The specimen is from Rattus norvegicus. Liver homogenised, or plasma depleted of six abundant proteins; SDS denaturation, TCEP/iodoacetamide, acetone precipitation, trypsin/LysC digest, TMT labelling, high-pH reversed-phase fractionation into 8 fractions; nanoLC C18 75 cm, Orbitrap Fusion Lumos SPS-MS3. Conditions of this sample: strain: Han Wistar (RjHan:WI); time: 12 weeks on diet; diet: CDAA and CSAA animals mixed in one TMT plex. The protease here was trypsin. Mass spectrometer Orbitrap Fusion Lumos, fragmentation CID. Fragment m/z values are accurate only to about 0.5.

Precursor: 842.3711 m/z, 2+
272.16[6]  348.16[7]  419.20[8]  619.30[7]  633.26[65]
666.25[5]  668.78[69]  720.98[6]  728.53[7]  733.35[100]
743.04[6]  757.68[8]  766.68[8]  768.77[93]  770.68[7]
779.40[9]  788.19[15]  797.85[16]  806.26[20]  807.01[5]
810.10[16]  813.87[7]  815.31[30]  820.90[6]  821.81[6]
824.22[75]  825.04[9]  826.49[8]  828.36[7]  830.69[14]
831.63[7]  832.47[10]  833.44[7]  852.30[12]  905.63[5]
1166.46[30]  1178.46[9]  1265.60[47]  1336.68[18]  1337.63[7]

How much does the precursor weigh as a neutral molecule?
1682.728 Da, from (m/z − 1.00728) × 2.

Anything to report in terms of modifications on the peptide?
Reportable modification: yes; a TMT 6/10/11-plex tag on the N-terminus and carbamidomethylation on C3.

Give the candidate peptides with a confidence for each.
(tmt)-FEC(cam)GEGEQVAEAE
Reliability: 99%

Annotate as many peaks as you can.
{"1265.60": "b(9)+", "815.31": "y(8)-NH3+", "1166.46": "b(8)+", "1336.68": "b(10)+", "852.30": "b(5)+", "832.47": "y(8)+", "1178.46": "y(11)+", "419.20": "y(4)+", "348.16": "y(3)+", "1337.63": "b(10)+ 13C", "666.25": "b(3)+"}

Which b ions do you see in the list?
b3, b5, b8, b9 and b10.

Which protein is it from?
Elongation factor Ts, mitochondrial (Tsfm, Q9QYU2), residues 312 to 324.

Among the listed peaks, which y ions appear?
y3, y4, y8 and y11.

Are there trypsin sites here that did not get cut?
No missed cleavages.